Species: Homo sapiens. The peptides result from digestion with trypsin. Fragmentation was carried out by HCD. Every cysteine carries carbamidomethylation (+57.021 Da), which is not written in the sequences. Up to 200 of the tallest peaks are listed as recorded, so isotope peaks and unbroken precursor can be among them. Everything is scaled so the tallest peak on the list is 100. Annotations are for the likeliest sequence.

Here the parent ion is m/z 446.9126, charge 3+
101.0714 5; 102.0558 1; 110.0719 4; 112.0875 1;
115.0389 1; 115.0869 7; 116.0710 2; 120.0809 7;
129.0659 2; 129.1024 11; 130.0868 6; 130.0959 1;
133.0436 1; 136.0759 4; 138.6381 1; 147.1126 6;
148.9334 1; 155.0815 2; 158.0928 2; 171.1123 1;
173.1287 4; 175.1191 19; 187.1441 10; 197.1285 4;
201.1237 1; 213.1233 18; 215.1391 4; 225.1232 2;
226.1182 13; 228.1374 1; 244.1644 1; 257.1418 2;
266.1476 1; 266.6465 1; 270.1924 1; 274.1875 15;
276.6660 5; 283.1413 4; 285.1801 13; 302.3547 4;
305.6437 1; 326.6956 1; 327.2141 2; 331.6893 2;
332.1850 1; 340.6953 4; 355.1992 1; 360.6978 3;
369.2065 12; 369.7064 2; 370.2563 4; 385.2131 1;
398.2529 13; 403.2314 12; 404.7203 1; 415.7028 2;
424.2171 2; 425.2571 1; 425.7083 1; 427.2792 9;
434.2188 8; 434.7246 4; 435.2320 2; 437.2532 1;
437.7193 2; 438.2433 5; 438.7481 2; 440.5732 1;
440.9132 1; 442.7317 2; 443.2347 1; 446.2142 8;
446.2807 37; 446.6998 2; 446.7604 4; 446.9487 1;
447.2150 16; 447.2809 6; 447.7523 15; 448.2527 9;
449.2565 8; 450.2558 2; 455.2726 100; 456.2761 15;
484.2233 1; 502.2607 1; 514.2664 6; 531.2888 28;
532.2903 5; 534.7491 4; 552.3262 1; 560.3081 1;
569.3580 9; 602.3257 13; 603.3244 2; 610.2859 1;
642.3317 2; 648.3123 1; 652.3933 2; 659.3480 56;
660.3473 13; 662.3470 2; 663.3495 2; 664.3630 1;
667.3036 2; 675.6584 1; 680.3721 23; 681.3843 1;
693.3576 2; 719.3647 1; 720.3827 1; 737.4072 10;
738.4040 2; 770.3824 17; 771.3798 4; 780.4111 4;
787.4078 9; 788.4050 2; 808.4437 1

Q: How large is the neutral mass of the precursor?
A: 1337.716 Da, i.e. (m/z − 1.00728) × 3.

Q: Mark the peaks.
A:
ion	m/z
y1	175.1191
y2	274.1875
y3	403.2314
y4	531.2888
y4²⁺	266.1476
y5	602.3257
y6	659.3480
y7	787.4078
y8²⁺	442.7317
b2	270.1924
b3	327.2141
b4	398.2529
b5	455.2726
b5²⁺	228.1374
b6	552.3262
b6²⁺	276.6660
b7²⁺	340.6953
b8	737.4072
b8²⁺	369.2065
b9	808.4437
b9²⁺	404.7203
y1-NH3	158.0928
y4-NH3	514.2664
y4-H2O²⁺	257.1418
y7-NH3	770.3824
y8-NH3²⁺	434.2188
b5-NH3	438.2433
b7-H2O²⁺	331.6893
b7-NH3²⁺	332.1850
b8-NH3	720.3827
a4	370.2563
a5	427.2792
parent-H2O³⁺	440.9132
GA internal	129.0659
GP internal	155.0815
LG internal	171.1123
PQ internal	226.1182
GPQ internal	283.1413
Q immonium	101.0714
E immonium	102.0558
R-NH3 immonium	112.0875
y4²⁺ iso1	266.6465
b8²⁺ iso1	369.7064
y8-NH3²⁺ iso1	434.7246
y8²⁺ iso1	443.2347
b5 iso1	456.2761
y4 iso1	532.2903
y5 iso1	603.3244
y6 iso1	660.3473
b8 iso1	738.4040
y7-NH3 iso1	771.3798
y7 iso1	788.4050

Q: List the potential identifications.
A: RLGAGPQGAQEVR
Probability: 0.99
Alternative assignments: none found